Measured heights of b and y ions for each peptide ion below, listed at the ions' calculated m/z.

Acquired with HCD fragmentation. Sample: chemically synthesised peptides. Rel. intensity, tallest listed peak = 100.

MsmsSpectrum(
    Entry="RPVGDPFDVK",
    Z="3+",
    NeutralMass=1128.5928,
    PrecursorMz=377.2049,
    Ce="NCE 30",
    mz=[147.113,246.181,254.161,303.168,311.669,353.230,361.208,410.251,508.277,525.278,605.329,622.331,777.378],
    int=[53,71,49,38,3,40,23,59,40,100,54,10,3],
    annotation=["y1","y2","b2","y5 2+","b6 2+","b3","y3","b4","y4","b5","y5","b6","y7"]
)

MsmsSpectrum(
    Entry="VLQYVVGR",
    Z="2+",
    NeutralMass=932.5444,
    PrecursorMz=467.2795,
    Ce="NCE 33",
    mz=[175.119,213.160,215.642,232.140,331.209,341.218,430.277,504.282,593.341,721.399,834.483],
    int=[15,21,2,21,30,9,41,1,100,94,15],
    annotation=["y1","b2","y4 2+","y2","y3","b3","y4","b4","y5","y6","y7"]
)

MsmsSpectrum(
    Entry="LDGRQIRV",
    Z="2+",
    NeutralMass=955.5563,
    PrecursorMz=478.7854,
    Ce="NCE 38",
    mz=[118.086,229.118,274.187,342.195,364.730,387.271,420.246,422.243,442.241,515.330,570.299,683.383],
    int=[6,10,6,4,100,4,10,8,6,17,8,4],
    annotation=["y1","b2","y2","b6 2+","y6 2+","y3","b7 2+","y7 2+","b4","y4","b5","b6"]
)

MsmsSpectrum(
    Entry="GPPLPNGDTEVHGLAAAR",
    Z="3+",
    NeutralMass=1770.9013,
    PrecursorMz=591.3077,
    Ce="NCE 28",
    mz=[155.081,175.119,252.134,317.193,348.201,365.218,388.230,512.780,558.336,598.805,655.826,695.395,704.352,760.894,794.463,809.421,923.506,1024.553,1196.602,1407.698],
    int=[14,1,17,1,2,9,2,2,8,3,5,8,100,9,3,27,2,3,2,2],
    annotation=["b2","y1","b3","y3","y7 2+","b4","y4","y10 2+","y6","y12 2+","y13 2+","y7","y14 2+","y15 2+","y8","y16 2+","y9","y10","y12","y14"]
)

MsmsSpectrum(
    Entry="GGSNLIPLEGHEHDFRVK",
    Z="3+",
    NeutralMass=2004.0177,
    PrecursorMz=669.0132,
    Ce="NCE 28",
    mz=[202.082,316.125,429.209,534.273,542.293,549.351,562.783,627.305,683.847,732.373,788.915,801.437,845.457,902.479,930.479,1124.560],
    int=[2,2,8,2,4,7,4,3,3,100,28,2,5,2,1,1],
    annotation=["b3","b4","b5","y8 2+","b6","y4","y9 2+","y10 2+","y11 2+","y12 2+","y13 2+","y6","y14 2+","y15 2+","y7","y9"]
)

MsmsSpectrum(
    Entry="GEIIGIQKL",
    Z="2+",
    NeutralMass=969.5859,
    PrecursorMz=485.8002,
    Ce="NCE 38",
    mz=[132.102,187.071,260.197,300.155,388.255,470.261,501.340,558.361,671.445,784.529],
    int=[6,100,74,42,21,3,6,66,31,6],
    annotation=["y1","b2","y2","b3","y3","b5","y4","y5","y6","y7"]
)

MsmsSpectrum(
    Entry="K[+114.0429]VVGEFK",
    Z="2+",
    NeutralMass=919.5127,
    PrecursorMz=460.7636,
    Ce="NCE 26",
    mz=[147.113,294.181,314.177,342.214,423.224,441.282,480.245,579.314,627.346,678.382,774.414],
    int=[27,37,2,20,8,21,48,100,22,26,13],
    annotation=["y1","y2","b5 2+","b2","y3","b3","y4","y5","b5","y6","b6"]
)

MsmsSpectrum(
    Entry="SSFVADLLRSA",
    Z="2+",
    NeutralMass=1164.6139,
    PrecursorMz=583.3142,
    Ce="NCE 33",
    mz=[175.071,177.087,322.140,333.188,421.208,446.272,492.245,559.356,674.383,745.420,844.489,989.541,991.557],
    int=[7,3,26,13,7,14,2,27,39,100,37,2,9],
    annotation=["b2","y2","b3","y3","b4","y4","b5","y5","y6","y7","y8","b9","y9"]
)

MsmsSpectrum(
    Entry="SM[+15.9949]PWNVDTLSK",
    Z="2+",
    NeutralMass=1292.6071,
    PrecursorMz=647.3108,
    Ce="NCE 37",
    mz=[147.113,234.145,235.075,332.127,347.229,448.277,530.277,563.304,662.372,776.415,962.494,1059.547],
    int=[26,76,89,2,22,60,30,62,41,100,56,81],
    annotation=["y1","y2","b2","b3","y3","y4","y9 2+","y5","y6","y7","y8","y9"]
)

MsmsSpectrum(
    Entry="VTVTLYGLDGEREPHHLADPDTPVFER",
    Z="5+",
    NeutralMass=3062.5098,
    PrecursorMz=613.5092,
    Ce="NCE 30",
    mz=[175.119,201.123,226.119,304.162,324.179,374.703,401.239,451.230,514.324,550.298,630.317,647.351,698.846,701.340,734.371,748.399,796.384,815.902,850.738,863.426,888.433,922.116,960.479,1051.506,1052.526,1158.566],
    int=[15,53,4,7,90,6,7,80,2,49,4,100,3,1,3,9,30,2,6,3,4,3,10,4,6,4],
    annotation=["y1","b2","y3 2+","y2","y5 2+","y6 2+","b4","y3","b5","y4","y11 2+","y5","y12 2+","y18 3+","b20 3+","y6","y21 3+","y14 2+","y22 3+","y7","y23 3+","y24 3+","y8","y18 2+","b19 2+","b21 2+"]
)